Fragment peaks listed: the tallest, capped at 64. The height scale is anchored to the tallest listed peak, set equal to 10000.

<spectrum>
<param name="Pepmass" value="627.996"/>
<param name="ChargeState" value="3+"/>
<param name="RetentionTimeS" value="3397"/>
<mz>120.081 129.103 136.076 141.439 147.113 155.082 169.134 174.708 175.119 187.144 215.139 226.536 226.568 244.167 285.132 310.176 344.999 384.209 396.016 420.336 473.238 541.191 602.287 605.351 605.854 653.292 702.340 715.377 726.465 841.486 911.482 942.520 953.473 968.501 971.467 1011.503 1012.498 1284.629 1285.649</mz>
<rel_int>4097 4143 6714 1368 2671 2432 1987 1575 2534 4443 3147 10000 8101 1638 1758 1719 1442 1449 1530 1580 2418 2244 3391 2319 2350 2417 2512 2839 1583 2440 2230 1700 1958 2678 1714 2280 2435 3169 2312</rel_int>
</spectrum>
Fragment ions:
- F immonium, 120.081
- y1-H2O+, 129.103
- Y immonium, 136.076
- y1+, 147.113
- internal GP, 155.082
- a2+, 187.144
- b2+, 215.139
- y2+, 310.176
- y3+, 473.238
- y4+, 602.287
- y12-H2O++, 702.340
- y5+, 715.377
- y7+, 911.482
- b9-H2O+, 953.473
- y8+, 968.501
- y11+, 1284.629
Interpretation: LTVFHSQTGPVIEYYK (confidence 99%)
Mods: none
Matched intensity: 46%
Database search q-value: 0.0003
Precursor neutral mass: 1880.966 Da
Order taken from the database: L1-T2, V3-H5, S6-T8, P10-V11

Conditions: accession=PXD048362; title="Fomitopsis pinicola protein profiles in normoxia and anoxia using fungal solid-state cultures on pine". Origin (species): Fomitopsis pinicola. Digestion was done with trypsin. Instrument = Orbitrap Exploris 480.